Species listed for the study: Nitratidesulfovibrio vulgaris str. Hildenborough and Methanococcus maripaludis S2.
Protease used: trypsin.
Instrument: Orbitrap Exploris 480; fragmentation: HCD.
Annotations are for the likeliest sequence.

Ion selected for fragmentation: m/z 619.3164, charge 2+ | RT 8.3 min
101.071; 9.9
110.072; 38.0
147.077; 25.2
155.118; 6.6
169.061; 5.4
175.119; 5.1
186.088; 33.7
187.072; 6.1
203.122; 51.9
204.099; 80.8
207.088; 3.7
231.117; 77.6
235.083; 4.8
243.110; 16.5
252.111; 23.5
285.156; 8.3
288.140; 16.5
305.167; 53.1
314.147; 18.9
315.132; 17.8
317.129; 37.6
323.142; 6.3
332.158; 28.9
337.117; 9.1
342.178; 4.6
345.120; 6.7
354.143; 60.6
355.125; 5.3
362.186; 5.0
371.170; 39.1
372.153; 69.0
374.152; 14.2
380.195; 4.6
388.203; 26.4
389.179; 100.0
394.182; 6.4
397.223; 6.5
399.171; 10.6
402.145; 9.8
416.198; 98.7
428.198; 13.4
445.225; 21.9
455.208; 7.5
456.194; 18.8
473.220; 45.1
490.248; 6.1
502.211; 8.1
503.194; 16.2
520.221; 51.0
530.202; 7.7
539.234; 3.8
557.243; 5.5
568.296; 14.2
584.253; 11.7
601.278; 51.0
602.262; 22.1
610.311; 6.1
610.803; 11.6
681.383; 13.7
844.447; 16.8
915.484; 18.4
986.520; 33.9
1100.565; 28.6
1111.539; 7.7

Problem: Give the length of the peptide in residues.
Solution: The peptide has 12 residues.

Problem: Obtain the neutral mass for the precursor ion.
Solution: Subtract 1.00728 from the m/z and multiply the result by 2: 1236.618 Da.

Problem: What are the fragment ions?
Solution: 110.072 is imm H; 986.520 is y10; 1100.565 is y11; 252.111 is b2; 915.484 is y9; 844.447 is y8; 568.296 is y6; 681.383 is y7; 610.803 is parent-NH3^2+; 394.182 is b4; 610.311 is parent-H2O^2+; 557.243 is b5; 175.119 is y1; 235.083 is b2-NH3; 539.234 is b5-H2O

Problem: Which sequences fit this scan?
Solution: HNAAYLGAGAHR (0.99)

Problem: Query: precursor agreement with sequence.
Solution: The mass error is +5.7 ppm, as the calculated m/z is 619.3129.